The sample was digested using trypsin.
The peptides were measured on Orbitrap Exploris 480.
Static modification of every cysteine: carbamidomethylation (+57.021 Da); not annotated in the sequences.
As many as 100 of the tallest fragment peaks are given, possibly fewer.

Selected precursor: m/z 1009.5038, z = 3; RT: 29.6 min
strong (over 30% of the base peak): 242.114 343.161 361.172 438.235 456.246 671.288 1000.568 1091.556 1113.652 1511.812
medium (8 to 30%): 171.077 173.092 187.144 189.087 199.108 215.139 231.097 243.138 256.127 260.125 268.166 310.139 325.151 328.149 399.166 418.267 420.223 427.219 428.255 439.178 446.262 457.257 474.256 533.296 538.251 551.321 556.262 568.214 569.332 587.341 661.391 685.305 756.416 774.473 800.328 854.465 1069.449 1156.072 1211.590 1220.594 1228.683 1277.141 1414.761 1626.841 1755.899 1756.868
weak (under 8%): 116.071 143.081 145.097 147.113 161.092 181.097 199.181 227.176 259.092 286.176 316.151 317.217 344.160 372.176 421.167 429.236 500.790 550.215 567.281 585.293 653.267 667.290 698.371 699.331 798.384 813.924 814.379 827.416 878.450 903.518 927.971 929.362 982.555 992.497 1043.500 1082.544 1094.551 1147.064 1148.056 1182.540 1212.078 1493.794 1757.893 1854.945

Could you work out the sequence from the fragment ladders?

The precursor has m/z 1009.5038 and charge 3+, which gives a neutral mass of 3025.490 Da.

Start at 19.018 (water plus a proton) and follow the y series from the C-terminus:
y1 147.113: +128.095 = K
y3 317.217: +170.104 = a gap that may be A + V, or G + L/I (this step gives no order)
y4 418.267: +101.050 = T
y5 533.296: +115.029 = D
y6 661.391: +128.095 = K
y7 774.473: +113.082 = L/I
y8 903.518: +129.045 = E
y9 1000.568: +97.050 = P
y10 1113.652: +113.084 = L/I
y11 1228.683: +115.031 = D
y12 1414.761: +186.078 = W
y13 1511.812: +97.051 = P
y14 1626.841: +115.029 = D
y15 1755.899: +129.058 = E
Gap between the last y ion and the whole peptide (MH+): 1270.60 = a gap of unknown composition

We read the b series from the N-terminus, starting from a proton (1.007):
b2 189.087: +188.080 = a gap that may be G + M, or S + T (this step gives no order)
b3 260.125: +71.038 = A
b4 361.172: +101.047 = T
b5 474.256: +113.084 = L/I
b6 587.341: +113.085 = L/I

Joining the ladders at b 587.341 and y 1755.899: 684.26 = a gap of unknown composition

These singly charged ions give only part of the sequence: <gap 188.080>ATLL<gap 684.26>EDPWDLPELKDT<gap 170.104>K. L stands for leucine or isoleucine, which have the same mass.

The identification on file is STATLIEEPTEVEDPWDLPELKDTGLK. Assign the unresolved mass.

ST weighs 188.080, for the gap of 188.080.
EEPTEV weighs 684.297, for the gap of 684.26.
GL weighs 170.106, for the gap of 170.104.
Total: 3025.502 Da calculated, 3025.490 Da from the precursor.

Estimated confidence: almost certain
Peak identities: y9 at 1000.568, y13 at 1511.812, y19(2+) at 1091.556, b4-18 at 343.161, internal PTEVED at 671.288, b5-18 at 456.246, y10 at 1113.652, b4 at 361.172, b3-18 at 242.114, y4 at 418.267, internal EPT at 328.149, b2-18 at 171.077, y13(2+) at 756.416, b5 at 474.256, internal PTEV at 427.219, b2 at 189.087, y11 at 1228.683, internal PTEVE at 556.262, internal ATL-18 at 268.166, y14 at 1626.841, y5 at 533.296, internal DPW at 399.166, y15 at 1755.899, y21(2+) at 1220.594, internal EPT-18 at 310.139, internal TL at 215.139, y6 at 661.391, a5 at 446.262, y7 at 774.473, y22(2+) at 1277.141, internal TA at 173.092, internal PT at 199.108, b6-18 at 569.332, internal TE at 231.097, b3 at 260.125, y21-18(2+) at 1211.590, y20(2+) at 1156.072, internal TL-28 at 187.144, y12 at 1414.761, b6 at 587.341, internal LI-28 at 199.181, y16(2+) at 927.971, y20-18(2+) at 1147.064, internal EE at 259.092, a2 at 161.092, y1 at 147.113, internal PT-18 at 181.097, y19-18(2+) at 1082.544, internal IEE at 372.176, internal ATL at 286.176, b8-18 at 827.416, y21-17(2+) at 1212.078, y16 at 1854.945, y3 at 317.217, internal LI at 227.176, y17(2+) at 992.497, y9-18 at 982.555, b7-18 at 698.371, y13-18 at 1493.794, y15(2+) at 878.450, internal TA-28 at 145.097, y9(2+) at 500.790, y14(2+) at 813.924, y8 at 903.518